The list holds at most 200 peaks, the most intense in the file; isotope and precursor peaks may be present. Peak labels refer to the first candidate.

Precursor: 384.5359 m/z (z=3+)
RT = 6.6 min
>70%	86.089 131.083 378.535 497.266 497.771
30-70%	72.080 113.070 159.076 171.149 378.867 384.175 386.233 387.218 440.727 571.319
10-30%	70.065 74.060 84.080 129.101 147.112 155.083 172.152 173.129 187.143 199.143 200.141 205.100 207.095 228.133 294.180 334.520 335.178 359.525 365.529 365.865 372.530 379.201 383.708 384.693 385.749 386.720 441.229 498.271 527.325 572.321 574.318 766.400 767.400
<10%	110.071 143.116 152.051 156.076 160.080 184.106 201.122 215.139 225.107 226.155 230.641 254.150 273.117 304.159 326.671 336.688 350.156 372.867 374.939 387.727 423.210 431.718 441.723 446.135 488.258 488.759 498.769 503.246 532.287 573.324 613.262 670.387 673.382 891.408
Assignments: 147.11 y1 +K, 74.06 y1 2+, 294.18 y2 +F, 532.29 y4 +TH, 335.18 y5 2+ +H, 766.40 y6 +P, 440.73 y7 2+ +N, 497.27 y8 2+ +I, 365.53 y9 3+ +T, 159.08 b2 +GT, 503.25 b9 2+, 129.10 y1-H2O, 431.72 y7-H2O 2+, 488.26 y8-H2O 2+, 254.15 b3-H2O, 131.08 a2, 378.54 p-H2O 3+, 70.07 imm P, 84.08 imm K-NH3, 110.07 imm H, 160.08 b2 M+1, 365.87 y9 3+ M+1, 378.87 p-H2O 3+ M+1, 379.20 p-H2O 3+ M+2, 441.23 y7 2+ M+1, 488.76 y8-H2O 2+ M+1, 497.77 y8 2+ M+1, 498.27 y8 2+ M+2, 498.77 y8 2+ M+3, 767.40 y6 M+1
Peptide candidates:
- GTINPHTHFK (0.99)
Formula: C52H78N16O14 | Mass error: -2.1 ppm | Explained intensity: 47% | Backbone bonds with an ion: 8 of 9 | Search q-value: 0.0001 | From protein: Elongation factor Tu (tufB, G4STM9) | Residues: 299-308 | Organism: Methylotuvimicrobium alcaliphilum

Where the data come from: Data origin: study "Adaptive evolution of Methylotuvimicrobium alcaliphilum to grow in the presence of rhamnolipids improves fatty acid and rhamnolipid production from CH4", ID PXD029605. Sampled organism(s): Methylotuvimicrobium alcaliphilum 20Z. Experimental condition: material: cells; medium: Pi medium with methane. Proteolysis: trypsin. The mass spectrometer used for acquisition was 6550 iFunnel Q-TOF LC/MS.